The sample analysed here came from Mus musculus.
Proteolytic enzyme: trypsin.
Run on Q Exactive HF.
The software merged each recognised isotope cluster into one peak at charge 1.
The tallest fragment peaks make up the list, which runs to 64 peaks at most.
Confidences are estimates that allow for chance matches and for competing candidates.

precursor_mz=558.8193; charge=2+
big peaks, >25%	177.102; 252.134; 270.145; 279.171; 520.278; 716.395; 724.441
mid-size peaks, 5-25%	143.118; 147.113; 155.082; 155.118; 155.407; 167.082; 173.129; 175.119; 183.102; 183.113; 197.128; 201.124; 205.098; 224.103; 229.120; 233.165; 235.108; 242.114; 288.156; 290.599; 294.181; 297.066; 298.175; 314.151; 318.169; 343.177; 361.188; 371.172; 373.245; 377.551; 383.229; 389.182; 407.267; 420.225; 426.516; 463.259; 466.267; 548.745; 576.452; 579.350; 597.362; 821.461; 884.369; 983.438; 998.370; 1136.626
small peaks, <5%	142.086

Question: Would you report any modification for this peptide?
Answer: Modifications to report: none.

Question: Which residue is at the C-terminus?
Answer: L/I = leucine or isoleucine.

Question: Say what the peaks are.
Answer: 173.129 a(2), 183.113 b(2)-H2O, 201.124 b(2), 224.103 int(GPS-H2O), 242.114 int(GPS), 270.145 b(3)-H2O, 279.171 y(2), 288.156 b(3), 298.175 int(SLP), 383.229 b(4)-H2O, 389.182 int(GPSF), 463.259 y(4), 520.278 y(5), 579.350 b(6)-H2O, 597.362 b(6), 716.395 y(7)

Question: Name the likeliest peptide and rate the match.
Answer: {"LSSLPVGPSFL": 0.99}

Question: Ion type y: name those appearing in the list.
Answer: y2, y4, y5 and y7.

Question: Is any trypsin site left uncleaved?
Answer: The peptide contains none.